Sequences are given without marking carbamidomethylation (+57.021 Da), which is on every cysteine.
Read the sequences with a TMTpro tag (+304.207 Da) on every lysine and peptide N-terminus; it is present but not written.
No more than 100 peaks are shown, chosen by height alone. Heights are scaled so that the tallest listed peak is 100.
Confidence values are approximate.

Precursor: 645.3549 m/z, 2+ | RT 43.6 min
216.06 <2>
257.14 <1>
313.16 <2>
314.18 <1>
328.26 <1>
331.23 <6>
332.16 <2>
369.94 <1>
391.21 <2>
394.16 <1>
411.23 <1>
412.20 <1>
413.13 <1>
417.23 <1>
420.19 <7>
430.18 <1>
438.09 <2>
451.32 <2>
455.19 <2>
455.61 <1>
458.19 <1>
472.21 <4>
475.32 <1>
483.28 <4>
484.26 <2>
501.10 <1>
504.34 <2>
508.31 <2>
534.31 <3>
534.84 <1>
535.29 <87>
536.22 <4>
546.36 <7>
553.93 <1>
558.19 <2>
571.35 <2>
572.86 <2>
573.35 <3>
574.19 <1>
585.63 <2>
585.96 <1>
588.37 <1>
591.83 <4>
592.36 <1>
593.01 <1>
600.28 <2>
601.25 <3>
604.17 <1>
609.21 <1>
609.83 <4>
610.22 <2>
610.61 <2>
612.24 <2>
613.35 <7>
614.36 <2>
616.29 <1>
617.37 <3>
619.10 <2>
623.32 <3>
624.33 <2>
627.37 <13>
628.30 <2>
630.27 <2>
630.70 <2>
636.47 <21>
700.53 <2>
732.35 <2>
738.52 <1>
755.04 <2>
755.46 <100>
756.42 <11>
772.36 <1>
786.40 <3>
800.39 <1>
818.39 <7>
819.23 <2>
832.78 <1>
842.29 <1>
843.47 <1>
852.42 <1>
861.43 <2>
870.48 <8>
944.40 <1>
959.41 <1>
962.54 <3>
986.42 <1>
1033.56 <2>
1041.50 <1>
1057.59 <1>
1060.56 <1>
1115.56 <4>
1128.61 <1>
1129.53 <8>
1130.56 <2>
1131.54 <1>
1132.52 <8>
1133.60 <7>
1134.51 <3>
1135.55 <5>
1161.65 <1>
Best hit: DDPSVPVTR
Confidence: 98%
Other candidates: none found
Modifications: only the fixed ones
Calculated mass: 1288.6948 Da
Precursor mass error: +0.4 ppm
Explained intensity: 57%
Backbone bonds with an ion: 5 of 8
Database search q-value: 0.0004
Source protein: Phosphate ABC transporter, periplasmic phosphate-binding protein PstS (KY5_4269c, A0A291QCR3)
Position in protein: 398-406
Residues the ladder does not order: P3-S4, P6-T8
Fragment ions: 420.19 b(1); 455.19 y(4)-17; 472.21 y(4); 535.29 b(2); 536.22 b(2) iso1; 571.35 y(5); 636.47 prec-18^2+; 755.46 y(7); 756.42 y(7) iso1; 818.39 b(5); 819.23 b(5) iso1; 870.48 y(8); 1115.56 b(8)

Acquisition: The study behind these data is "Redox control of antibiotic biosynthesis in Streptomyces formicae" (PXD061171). Sample species: Streptomyces formicae. The sample: material: whole-cell biomass; medium: SFM agar; time: 5 days growth. The protease used was trypsin. Run on Orbitrap Eclipse, fragmented with CID. Expect fragment mass errors of up to 0.5 m/z.